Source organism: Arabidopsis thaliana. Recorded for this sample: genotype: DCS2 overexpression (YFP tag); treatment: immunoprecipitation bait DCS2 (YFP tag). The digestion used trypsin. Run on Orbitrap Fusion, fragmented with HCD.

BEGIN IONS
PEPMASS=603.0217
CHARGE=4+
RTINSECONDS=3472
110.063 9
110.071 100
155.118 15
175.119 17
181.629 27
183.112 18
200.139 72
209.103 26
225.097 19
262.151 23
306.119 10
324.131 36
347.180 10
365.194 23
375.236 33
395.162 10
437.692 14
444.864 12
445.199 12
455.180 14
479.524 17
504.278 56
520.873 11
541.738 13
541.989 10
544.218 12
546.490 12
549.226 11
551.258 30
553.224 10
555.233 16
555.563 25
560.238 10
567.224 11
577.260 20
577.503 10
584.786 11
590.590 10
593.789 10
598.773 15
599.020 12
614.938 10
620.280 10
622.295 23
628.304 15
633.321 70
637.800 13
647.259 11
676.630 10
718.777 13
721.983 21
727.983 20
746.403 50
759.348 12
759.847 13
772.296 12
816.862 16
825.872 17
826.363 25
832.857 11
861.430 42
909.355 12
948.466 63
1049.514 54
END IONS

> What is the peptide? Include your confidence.
NLHADAHDFDSHTSDLEEISR
Probability correct: 0.99
Competing matches: nothing close

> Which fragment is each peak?
y1 at 175.119 | y2 at 262.151 | y3 at 375.236 | y4 at 504.278 | y5 at 633.321 | y6 at 746.403 | y7 at 861.430 | y8 at 948.466 | y9 at 1049.514 | y10^2 at 593.789 | y14^2 at 825.872 | y16^3 at 620.280 | y19^3 at 727.983 | b3 at 365.194 | b5 at 551.258 | b6 at 622.295 | b7 at 759.348 | b8^2 at 437.692 | b15^3 at 555.233 | y10-18^2 at 584.786 | y11-18^2 at 628.304 | y13-17^2 at 759.847 | y14-18^2 at 816.862 | b3-18 at 347.180 | a2 at 200.139 | prec-17^4 at 598.773 | int. HA at 209.103 | int. SH at 225.097 | int. HAD at 324.131 | imm. H at 110.071 | b15^3 iso1 at 555.563 | prec-17^4 iso1 at 599.020

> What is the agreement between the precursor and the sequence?
The mass error is -2.2 ppm, as the calculated m/z is 603.0230.

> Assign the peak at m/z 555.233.
m/z 555.233 is b15^3: the first 15 residues (NLHADAHDFDSHTSD), charge 3+.

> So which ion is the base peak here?
m/z 110.071: imm. H, the immonium ion of histidine.